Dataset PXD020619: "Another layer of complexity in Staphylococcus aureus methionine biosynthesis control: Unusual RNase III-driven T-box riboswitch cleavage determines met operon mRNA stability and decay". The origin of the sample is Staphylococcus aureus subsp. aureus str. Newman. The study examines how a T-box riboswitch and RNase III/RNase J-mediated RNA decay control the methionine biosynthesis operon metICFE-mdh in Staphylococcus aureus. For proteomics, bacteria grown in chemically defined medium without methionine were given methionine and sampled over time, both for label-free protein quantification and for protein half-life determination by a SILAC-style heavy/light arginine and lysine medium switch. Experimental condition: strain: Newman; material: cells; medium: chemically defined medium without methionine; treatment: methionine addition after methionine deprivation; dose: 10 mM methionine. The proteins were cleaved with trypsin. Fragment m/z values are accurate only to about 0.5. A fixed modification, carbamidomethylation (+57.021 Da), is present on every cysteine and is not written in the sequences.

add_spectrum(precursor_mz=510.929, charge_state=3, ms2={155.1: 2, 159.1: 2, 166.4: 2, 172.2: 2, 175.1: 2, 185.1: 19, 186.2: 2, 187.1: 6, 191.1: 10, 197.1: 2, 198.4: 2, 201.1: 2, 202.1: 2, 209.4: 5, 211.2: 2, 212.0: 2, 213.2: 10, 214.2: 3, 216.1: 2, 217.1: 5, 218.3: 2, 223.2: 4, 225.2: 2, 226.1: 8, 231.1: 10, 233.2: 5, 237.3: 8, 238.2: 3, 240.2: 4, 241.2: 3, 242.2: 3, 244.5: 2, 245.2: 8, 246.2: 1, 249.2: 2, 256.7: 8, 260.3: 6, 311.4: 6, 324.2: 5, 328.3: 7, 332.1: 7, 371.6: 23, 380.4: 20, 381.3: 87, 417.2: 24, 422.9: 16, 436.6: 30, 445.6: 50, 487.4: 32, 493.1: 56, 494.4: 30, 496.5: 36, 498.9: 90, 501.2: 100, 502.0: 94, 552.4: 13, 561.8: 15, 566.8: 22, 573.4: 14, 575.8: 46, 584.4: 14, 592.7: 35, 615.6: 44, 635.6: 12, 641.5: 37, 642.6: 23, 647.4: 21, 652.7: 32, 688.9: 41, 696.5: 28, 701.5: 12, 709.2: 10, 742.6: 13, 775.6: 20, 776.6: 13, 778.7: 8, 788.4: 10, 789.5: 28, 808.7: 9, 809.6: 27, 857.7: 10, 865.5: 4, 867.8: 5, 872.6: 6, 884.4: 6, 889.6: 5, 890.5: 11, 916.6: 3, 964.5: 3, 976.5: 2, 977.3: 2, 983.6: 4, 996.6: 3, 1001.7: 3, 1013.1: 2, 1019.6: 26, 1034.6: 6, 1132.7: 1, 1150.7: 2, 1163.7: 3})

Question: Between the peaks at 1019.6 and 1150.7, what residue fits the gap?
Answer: gap=131.1; residue=methionine (M); residue mass=131.0

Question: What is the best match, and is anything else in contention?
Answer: K(+8.01)NVEYFTEMPVR(+10.01)
Est. probability: 0.99

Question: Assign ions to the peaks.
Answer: 185.1 [y1], 223.2 [a2], 233.2 [b2-H2O], 371.6 [y6^2], 381.3 [y3], 445.6 [y7^2], 494.4 [y4-H2O], 575.8 [b9^2], 615.6 [b10-H2O^2], 641.5 [y5], 742.6 [y6], 789.5 [b6], 889.6 [y7], 890.5 [b7], 1019.6 [b8], 1150.7 [b9]

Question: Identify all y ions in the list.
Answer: y1, y3, y5, y6 and y7.

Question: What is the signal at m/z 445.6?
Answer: The m/z 445.6 peak is y7^2, meaning the last 7 residues (FTEMPVR), charge 2+.